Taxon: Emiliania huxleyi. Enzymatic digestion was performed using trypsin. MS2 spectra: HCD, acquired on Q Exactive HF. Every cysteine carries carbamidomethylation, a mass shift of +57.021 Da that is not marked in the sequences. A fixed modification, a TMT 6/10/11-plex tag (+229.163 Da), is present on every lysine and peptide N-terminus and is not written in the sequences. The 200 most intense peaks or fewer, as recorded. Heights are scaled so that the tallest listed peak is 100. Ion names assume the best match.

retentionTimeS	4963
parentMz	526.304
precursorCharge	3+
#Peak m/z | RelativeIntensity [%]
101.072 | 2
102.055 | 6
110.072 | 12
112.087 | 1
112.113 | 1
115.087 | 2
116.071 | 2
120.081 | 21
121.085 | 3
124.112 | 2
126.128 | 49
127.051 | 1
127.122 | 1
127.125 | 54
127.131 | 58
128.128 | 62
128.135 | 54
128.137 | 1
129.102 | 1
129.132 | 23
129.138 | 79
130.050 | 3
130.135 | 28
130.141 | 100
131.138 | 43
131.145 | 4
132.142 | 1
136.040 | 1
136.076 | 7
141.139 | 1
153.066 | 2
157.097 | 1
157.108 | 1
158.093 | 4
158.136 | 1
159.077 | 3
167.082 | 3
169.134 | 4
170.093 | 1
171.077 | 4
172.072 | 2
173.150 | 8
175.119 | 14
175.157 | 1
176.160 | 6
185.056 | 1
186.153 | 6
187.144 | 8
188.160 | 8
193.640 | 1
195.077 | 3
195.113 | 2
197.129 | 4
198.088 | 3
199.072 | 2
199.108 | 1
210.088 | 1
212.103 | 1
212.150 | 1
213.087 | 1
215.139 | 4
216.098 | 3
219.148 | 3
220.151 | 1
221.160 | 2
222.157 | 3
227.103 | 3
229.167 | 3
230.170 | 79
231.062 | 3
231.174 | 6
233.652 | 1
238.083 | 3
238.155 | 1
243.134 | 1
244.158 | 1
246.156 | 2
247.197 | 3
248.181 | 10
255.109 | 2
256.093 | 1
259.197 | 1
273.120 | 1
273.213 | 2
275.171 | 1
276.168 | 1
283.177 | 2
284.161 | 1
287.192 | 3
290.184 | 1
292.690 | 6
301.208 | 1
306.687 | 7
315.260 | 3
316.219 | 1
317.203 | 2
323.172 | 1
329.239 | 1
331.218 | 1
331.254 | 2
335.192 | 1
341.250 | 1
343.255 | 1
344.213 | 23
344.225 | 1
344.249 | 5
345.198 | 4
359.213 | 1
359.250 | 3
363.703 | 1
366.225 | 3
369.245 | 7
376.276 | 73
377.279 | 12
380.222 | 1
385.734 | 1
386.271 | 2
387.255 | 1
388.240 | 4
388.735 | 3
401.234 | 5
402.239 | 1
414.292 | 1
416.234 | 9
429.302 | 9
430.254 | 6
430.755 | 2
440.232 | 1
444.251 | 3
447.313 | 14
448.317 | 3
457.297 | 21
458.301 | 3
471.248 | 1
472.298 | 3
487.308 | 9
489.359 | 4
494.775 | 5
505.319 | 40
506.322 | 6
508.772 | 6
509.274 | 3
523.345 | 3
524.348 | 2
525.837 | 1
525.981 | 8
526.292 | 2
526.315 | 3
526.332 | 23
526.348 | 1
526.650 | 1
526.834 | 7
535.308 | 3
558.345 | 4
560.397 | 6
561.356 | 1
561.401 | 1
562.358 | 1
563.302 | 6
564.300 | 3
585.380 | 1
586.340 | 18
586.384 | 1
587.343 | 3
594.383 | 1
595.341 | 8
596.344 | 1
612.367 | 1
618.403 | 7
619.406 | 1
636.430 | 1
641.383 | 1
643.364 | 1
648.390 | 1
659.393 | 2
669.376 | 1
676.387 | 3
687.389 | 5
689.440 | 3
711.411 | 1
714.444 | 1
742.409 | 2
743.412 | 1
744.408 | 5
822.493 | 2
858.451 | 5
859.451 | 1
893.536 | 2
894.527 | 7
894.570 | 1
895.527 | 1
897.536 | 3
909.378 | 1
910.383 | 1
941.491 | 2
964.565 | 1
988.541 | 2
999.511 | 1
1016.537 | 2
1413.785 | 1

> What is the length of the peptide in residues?
Number of residues: 10.

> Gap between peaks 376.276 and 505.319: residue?
The residue mass of glutamate (E) is 129.043, which matches the gap of 129.043.

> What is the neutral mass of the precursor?
Result 1575.890 Da; calc: (m/z − 1.00728) × 3.

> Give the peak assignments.
y1 at 376.276; y2 at 505.319; y3 at 618.403; b1 at 344.213; b2 at 457.297; b3 at 586.340; b4 at 687.389; b5 at 744.408; b6 at 858.451; y1-NH3 at 359.250; y2-H2O at 487.308; y2-H2O++ at 244.158; b4-H2O at 669.376; b7-H2O at 941.491; a1 at 316.219; a2 at 429.302; a3 at 558.345; a4 at 659.393; internal TGN-H2O at 255.109; internal TGN at 273.120; imm. E at 102.055; cleaved tag at 230.170; reporter ion at 126.128; reporter ion at 127.122; reporter ion at 127.125; reporter ion at 127.131; reporter ion at 128.128; reporter ion at 128.135; reporter ion at 128.137; reporter ion at 129.132; reporter ion at 129.138; reporter ion at 130.135; reporter ion at 130.141; reporter ion at 131.138; reporter ion at 131.145; reporter ion 13C at 132.142; cleaved tag 13C at 231.174; y1 13C at 377.279; b2 13C at 458.301; y2 13C at 506.322; b3 13C at 587.343; y3 13C at 619.406; b6 13C at 859.451

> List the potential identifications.
NLETGNTLEK (0.99)
Probable second peptide in the scan: RPEFQELAK/3 at m/z 525.98, with y2 at 447.313; y3 at 560.397; b3 at 612.367; y4 at 689.440; y6 at 964.565; b6 at 1016.537